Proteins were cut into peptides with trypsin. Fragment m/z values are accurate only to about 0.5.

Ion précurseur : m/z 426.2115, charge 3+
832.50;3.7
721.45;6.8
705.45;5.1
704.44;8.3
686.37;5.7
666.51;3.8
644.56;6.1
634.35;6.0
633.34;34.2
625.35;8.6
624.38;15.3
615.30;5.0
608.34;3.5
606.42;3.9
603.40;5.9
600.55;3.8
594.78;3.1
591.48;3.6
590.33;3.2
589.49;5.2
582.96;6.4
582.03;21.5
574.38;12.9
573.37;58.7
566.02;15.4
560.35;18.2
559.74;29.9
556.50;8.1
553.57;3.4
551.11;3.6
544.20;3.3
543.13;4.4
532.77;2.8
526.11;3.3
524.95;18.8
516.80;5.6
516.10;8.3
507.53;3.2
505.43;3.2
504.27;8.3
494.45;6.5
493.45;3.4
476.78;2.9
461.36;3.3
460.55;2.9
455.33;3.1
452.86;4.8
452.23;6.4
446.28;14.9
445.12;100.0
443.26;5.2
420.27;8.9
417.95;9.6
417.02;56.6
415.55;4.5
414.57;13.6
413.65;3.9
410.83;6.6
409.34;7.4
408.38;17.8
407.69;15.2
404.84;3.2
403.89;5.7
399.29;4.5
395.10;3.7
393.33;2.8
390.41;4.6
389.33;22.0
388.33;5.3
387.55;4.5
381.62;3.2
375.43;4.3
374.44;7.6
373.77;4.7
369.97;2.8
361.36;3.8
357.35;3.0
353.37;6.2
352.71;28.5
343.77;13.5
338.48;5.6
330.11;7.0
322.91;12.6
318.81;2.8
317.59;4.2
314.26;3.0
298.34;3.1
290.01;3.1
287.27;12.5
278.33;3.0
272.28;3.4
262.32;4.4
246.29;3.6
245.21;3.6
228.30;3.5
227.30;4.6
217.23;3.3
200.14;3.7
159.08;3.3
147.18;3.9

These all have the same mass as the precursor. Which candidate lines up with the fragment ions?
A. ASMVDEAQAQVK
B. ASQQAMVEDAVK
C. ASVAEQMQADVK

A; ASMVDEAQAQVK.

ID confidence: 99%
Peak assignments:
ion	m/z
y_1+	147.18
y_5+	573.37
y_5++	287.27
y_6++	322.91
y_10++	559.74
b_2+	159.08
b_4+	389.33
b_5+	504.27
b_6+	633.34
b_7+	704.44
b_7++	352.71
b_8++	417.02
b_11++	566.02
b_7-H2O++	343.77
b_8-H2O++	407.69
y_8++ or y_4+	445.12
parent-H2O+++	420.27
b_4+ isotope	390.41
b_5+ isotope	505.43
y_5+ isotope	574.38
b_6+ isotope	634.35